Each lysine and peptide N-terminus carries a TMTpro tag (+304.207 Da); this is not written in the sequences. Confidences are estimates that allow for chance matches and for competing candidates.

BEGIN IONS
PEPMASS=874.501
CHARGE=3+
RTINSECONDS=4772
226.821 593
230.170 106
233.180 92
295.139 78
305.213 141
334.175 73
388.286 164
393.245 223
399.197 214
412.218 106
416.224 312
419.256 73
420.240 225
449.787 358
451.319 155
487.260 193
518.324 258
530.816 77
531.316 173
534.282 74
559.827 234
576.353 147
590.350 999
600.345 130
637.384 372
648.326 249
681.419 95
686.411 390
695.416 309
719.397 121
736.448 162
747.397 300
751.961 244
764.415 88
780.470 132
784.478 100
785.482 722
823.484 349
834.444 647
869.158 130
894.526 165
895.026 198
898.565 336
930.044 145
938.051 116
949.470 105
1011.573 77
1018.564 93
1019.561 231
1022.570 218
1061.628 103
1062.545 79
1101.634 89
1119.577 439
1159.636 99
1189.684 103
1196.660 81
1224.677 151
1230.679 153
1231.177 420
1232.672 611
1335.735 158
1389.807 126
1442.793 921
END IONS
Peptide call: DNNVKPILGLDAYIAPGSR, possible; or DNNVKPILGLDAYLAPGSR, unlikely
Observed mass: 2620.481 Da
Peak annotations (best match): b5^2 (590.350) | y14 (1442.793) | y8 (834.444) | y11 (1119.577) | b7-18^2 (686.411) | y4 (416.224) | b7^2 (695.416) | b4 (747.397) | b3 (648.326) | b8^2 (751.961) | b1 (420.240) | y4-17 (399.197) | b11^2 iso1 (895.026) | y5 (487.260) | b11^2 (894.526) | b12^2 (930.044) | cleaved tag (305.213) | b9^2 (780.470) | y6 (600.345) | a4 (719.397) | y15^2 (938.051) | y9 (949.470) | y18^2 (1101.634) | y10 (1062.545) | b13^2 (1011.573) | b2 (534.282)
Probably co-isolated: NVPAVIYGAVTPTNVSVGEK [z=3] - y1 (451.319) | b2 (518.324) | y3 (637.384) | y4 (736.448) | b5 (785.482) | y5 (823.484) | b6 (898.565) | b7 (1061.628) | b9 (1189.684) | y10 (1335.735) | b11 (1389.807)

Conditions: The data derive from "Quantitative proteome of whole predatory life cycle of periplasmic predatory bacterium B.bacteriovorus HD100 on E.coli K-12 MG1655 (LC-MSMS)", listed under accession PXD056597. Sample: Bdellovibrio bacteriovorus HD100. Conditions of this sample: strain: HD100 and K-12 MG1655; material: cell pellet; genotype: wild type; medium: Ca/HEPES buffer. The proteins were cleaved with trypsin. The data come from Orbitrap Fusion Lumos.